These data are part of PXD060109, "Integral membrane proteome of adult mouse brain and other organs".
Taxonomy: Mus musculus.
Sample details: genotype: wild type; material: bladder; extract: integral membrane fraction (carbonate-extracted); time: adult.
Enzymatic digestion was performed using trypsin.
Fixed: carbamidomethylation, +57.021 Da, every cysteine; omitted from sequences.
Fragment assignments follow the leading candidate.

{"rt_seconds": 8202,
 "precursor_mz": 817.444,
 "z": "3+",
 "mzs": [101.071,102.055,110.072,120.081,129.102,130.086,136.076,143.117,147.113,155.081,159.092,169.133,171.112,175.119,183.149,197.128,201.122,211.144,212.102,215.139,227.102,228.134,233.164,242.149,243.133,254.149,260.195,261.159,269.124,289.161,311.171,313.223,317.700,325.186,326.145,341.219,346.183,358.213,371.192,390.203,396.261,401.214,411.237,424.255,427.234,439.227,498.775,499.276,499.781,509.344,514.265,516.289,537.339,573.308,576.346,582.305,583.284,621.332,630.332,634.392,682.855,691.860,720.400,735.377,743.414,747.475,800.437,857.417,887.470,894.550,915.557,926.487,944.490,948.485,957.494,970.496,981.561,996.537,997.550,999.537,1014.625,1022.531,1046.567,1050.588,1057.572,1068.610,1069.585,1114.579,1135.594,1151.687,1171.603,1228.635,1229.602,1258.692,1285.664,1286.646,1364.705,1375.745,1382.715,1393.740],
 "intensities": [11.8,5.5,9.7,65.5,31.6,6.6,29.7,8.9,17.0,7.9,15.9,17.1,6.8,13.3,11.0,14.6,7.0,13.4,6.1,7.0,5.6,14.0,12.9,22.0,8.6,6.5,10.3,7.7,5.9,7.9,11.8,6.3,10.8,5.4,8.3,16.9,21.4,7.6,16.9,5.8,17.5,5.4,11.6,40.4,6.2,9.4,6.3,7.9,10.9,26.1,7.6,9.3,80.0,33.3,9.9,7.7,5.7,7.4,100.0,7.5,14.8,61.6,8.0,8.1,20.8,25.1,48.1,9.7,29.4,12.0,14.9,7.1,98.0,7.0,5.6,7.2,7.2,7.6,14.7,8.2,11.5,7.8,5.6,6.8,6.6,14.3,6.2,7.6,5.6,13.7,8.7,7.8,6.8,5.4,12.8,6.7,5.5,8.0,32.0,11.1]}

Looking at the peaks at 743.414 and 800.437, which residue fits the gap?
The difference is 57.023, which corresponds to glycine (G), residue mass 57.021.

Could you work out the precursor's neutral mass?
Multiplying (m/z − 1.00728) by 3 gives a neutral mass of 2449.310 Da.

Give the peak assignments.
y(1) +R 175.12
y(3) +GG 289.16
y(4) +G 346.18
y(6) +GL 516.29
y(7) +G 573.31
y(8) +G 630.33
y(9) +L 743.41
y(10) +G 800.44
y(11) +S 887.47
y(12) +G 944.49
y(13) +L 1057.57
y(16) +GGG 1228.64
y(17) +G 1285.66
y(18) +P 1382.72
y(18)++ 691.86
y(19)++ +S 735.38
y(23)++ 957.49
b(2) +PV 197.13
b(3) +G 254.15
b(4) +G 311.17
b(5) +L 424.26
b(6) +L 537.34
b(7) +P 634.39
b(8) +L 747.48
b(9) +F 894.55
b(11) +SS 1068.61
b(16) 1393.74
y(12)-H2O 926.49
y(18)-H2O 1364.71
y(18)-H2O++ 682.86
y(23)-H2O++ 948.49
b(11)-H2O 1050.59
b(16)-H2O 1375.75
a(2) 169.13
a(5) 396.26
a(6) 509.34
internal-GL-CO 143.12
internal-PG 155.08
internal-GL 171.11
internal-LP-CO 183.15
internal-LP 211.14
internal-PGG 212.10
internal-GGL 228.13
internal-LF-CO 233.16
internal-LF 261.16
internal-PGGG 269.12
internal-PGGGG 326.15
internal-GGLL 341.22
internal-PLF 358.21
internal-PGGGGL 439.23
F immonium 120.08

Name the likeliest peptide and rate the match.
PVGGLLPLFSSPGGGGLGSGLGGGLGGGR, 99%

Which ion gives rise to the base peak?
m/z 630.332 is identified as y(8), representing the last 8 residues (GGGLGGGR), charge 1+.

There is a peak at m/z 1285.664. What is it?
mz=1285.664; ion=y(17); description=the last 17 residues (GGGGLGSGLGGGLGGGR), charge 1+